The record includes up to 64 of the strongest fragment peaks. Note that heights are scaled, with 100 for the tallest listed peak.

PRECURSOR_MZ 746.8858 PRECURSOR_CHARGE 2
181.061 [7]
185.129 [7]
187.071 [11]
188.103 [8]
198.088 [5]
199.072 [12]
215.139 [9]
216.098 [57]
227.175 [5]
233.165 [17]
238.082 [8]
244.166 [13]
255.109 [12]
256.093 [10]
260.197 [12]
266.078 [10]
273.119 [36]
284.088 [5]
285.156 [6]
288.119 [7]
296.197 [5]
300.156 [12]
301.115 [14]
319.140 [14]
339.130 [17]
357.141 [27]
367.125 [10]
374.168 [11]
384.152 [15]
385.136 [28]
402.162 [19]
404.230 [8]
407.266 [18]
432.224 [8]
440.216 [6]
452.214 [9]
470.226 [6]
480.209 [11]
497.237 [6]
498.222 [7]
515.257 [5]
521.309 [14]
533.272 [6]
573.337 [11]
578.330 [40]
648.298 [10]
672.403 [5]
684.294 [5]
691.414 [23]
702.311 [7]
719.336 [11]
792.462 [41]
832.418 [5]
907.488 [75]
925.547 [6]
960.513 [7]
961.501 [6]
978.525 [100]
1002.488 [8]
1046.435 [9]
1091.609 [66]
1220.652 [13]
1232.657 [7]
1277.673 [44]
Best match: TNGELADTLGNFIK
Estimated probability: 99%
Chemical formula: C65H105N17O23 | Calculated monoisotopic mass: 1491.7569 Da | Error: +0.1 ppm | Explained intensity: 75% | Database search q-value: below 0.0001 | Neutral mass: 1491.757 Da | Order not shown by the fragments: T1-N2, I13-K14
Annotation: y9 at 978.525, y8 at 907.488, y10 at 1091.609, b2 at 216.098, y12 at 1277.673, y7 at 792.462, y5 at 578.330, b3 at 273.119, b4-NH3 at 385.136, y6 at 691.414, b4 at 402.162, y3 at 407.266, b4-H2O at 384.152, y4 at 521.309, internal NGE at 301.115, internal GNF at 319.140, y11 at 1220.652, internal GEL at 300.156, b2-NH3 at 199.072, b3-H2O at 255.109, y2 at 260.197, internal GE at 187.071, a4 at 374.168, b3-NH3 at 256.093, internal TL at 215.139, a2 at 188.103, internal LGNF at 432.224, b5-NH3 at 498.222, internal ADT at 288.119, internal LA at 185.129, y9-H2O at 960.513, b5-H2O at 497.237, internal LGN at 285.156, y9-NH3 at 961.501, b2-H2O at 198.088

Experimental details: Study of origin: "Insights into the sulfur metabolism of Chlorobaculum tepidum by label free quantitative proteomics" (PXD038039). The origin of the sample is Chlorobaculum tepidum TLS. The protease used was trypsin. The data were collected using HCD fragmentation.